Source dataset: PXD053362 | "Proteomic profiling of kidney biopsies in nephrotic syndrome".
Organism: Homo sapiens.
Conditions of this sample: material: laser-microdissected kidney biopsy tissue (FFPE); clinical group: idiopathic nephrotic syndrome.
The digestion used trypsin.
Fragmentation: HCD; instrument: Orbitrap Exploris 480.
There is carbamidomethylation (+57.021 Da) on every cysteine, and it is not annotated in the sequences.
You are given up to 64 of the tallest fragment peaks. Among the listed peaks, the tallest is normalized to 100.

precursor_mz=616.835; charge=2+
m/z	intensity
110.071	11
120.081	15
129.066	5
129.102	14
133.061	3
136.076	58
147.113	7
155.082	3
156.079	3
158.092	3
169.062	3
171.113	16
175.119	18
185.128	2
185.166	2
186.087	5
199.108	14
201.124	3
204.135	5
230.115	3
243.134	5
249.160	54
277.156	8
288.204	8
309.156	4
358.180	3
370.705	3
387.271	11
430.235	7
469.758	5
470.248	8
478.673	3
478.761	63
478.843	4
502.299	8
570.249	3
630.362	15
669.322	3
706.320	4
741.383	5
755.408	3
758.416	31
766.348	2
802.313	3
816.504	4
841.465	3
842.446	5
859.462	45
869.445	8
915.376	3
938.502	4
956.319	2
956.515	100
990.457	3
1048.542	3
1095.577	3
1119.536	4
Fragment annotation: immonium Y at 136.076; y1-NH3+ at 158.092; int PT-CO at 171.113; y1+ at 175.119; int PT at 199.108; int TQ at 230.115; a2+ at 249.160; b2+ at 277.156; y2+ at 288.204; y6-H2O++ at 370.705; y3+ at 387.271; y7++ at 430.235; y8-H2O++ at 469.758; y8-NH3++ at 470.248; y8++ at 478.761; y4+ at 502.299; int PTQQD at 570.249; y5+ at 630.362; int PTQQDV at 669.322; y6-NH3+ at 741.383; y6+ at 758.416; y7+ at 859.462; y8-H2O+ at 938.502; y8+ at 956.515
Likeliest peptide: YLPTQQDVLR
P(correct): 50%
Close rivals: YIPTQQDVLR (confidence 50%)
These differ only by I and L, which have the same mass.
Precursor neutral mass: 1231.655 Da